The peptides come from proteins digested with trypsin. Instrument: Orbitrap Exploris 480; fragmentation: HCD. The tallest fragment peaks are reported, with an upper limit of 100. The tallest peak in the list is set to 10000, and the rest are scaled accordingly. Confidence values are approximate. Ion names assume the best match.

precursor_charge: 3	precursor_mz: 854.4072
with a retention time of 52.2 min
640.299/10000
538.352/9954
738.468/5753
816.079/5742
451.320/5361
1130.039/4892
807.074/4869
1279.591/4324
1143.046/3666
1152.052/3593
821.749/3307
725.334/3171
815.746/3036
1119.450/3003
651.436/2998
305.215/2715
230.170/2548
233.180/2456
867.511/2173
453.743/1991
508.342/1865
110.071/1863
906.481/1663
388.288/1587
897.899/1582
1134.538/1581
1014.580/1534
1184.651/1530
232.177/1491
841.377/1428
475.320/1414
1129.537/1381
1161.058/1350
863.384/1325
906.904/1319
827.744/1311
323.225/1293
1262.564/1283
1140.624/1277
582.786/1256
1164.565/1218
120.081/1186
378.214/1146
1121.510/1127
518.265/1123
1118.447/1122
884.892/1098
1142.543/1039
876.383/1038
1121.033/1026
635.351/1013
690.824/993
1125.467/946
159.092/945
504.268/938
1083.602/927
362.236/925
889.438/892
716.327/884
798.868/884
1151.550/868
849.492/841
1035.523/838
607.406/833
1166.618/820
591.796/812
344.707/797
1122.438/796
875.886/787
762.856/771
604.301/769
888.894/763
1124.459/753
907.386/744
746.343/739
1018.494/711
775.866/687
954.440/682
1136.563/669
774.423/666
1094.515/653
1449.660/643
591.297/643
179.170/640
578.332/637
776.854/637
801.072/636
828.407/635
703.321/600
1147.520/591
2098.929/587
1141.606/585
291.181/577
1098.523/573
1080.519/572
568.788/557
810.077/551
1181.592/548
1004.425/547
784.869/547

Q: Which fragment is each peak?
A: 120.081 imm(F); 305.215 cleaved tag; 362.236 b1; 451.320 y1; 453.743 b5²⁺; 475.320 b2; 518.265 b6²⁺; 538.352 y2; 582.786 b7²⁺; 591.297 y7²⁺; 591.796 y7²⁺ isotope; 635.351 b3; 640.299 b8²⁺; 651.436 y3; 690.824 b9²⁺; 725.334 b10-H3PO4²⁺; 738.468 y4; 774.423 b4-NH3; 798.868 b11-H3PO4²⁺; 821.749 p-H3PO4³⁺; 863.384 b12-H3PO4²⁺; 867.511 y5; 906.481 b5; 906.904 b13-H3PO4²⁺; 1014.580 y6; 1018.494 b6-NH3; 1035.523 b6; 1083.602 y7-H3PO4; 1136.563 a7; 1164.565 b7; 1184.651 y8-H3PO4; 1262.564 b8-NH3; 1279.591 b8; 1449.660 b10-H3PO4

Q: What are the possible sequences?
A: (tmtpro)-GLC(cam)RDEEDTS(ph)FESLSK(tmtpro) 99%

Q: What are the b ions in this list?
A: b1, b2, b3, b5, b6, b7, b8 and b9.